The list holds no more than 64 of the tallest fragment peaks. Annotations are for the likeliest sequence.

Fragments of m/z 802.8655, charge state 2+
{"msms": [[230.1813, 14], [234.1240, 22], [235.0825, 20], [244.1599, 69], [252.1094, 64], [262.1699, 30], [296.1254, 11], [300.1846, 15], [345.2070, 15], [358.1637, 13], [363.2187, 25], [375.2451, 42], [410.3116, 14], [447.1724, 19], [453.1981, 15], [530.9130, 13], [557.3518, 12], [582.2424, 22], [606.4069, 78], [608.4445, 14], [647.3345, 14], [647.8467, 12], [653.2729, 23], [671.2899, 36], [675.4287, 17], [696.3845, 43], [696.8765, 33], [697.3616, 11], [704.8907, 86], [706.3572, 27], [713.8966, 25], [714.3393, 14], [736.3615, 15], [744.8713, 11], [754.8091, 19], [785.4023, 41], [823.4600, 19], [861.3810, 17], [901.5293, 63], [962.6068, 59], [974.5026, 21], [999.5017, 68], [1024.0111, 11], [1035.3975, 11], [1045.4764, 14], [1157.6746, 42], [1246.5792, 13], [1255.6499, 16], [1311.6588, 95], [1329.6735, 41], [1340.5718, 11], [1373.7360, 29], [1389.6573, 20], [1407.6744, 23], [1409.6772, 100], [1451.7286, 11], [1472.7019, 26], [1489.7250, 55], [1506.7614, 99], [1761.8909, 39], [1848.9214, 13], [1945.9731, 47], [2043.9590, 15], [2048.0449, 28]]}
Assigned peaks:
230.1813	y2-H2O+
235.0825	b2-NH3+
252.1094	b2+
410.3116	y3+
608.4445	y5+
962.6068	y8+
1255.6499	y11-H3PO4+
Interpretation: NHGS[+79.9663]S[+79.9663]PEQVVR[+6.0201]PK[+4.0251]
Certainty: 75%
Observed mass: 1603.716 Da

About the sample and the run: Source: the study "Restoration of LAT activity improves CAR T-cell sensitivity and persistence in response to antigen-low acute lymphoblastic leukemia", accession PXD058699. Organism(s): Homo sapiens. The digestion used trypsin. Run on Q Exactive HF-X. Peaks come from MaxQuant's processed lists, in which most multiply charged fragments are given as 1+.